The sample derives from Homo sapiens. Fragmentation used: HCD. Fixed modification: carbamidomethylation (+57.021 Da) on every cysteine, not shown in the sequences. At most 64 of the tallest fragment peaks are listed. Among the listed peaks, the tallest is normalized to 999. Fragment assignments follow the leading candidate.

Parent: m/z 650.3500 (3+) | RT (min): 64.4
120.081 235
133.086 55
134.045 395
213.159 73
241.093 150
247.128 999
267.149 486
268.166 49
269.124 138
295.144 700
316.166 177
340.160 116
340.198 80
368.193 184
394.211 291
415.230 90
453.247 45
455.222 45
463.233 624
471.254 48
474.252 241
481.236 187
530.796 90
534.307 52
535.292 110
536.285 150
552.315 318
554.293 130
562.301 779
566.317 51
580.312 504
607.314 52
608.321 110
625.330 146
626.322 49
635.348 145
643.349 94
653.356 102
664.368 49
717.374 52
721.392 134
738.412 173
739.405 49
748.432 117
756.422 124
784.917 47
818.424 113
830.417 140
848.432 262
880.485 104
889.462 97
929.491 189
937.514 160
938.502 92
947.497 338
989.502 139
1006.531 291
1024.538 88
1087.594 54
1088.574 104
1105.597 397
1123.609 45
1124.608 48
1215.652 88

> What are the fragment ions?
134.05 -> y1 | 247.13 -> y2 | 717.37 -> y7 | 818.42 -> y8 | 889.46 -> y9 | 1215.65 -> y12 | 295.14 -> b2 | 394.21 -> b3 | 580.31 -> b5 | 848.43 -> b8 | 947.50 -> b9 | 463.23 -> b4-H2O | 562.30 -> b5-H2O | 830.42 -> b8-H2O | 929.49 -> b9-H2O | 267.15 -> a2 | 552.32 -> a5 | 213.16 -> int(VL) | 269.12 -> int(PGN) | 368.19 -> int(VPGN) | 120.08 -> imm(F)

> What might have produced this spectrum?
FFVSVPGNVLATLNGSVLD
Probability: 99%

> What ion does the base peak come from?
The m/z 247.128 peak is y2, meaning the last 2 residues (LD), charge 1+.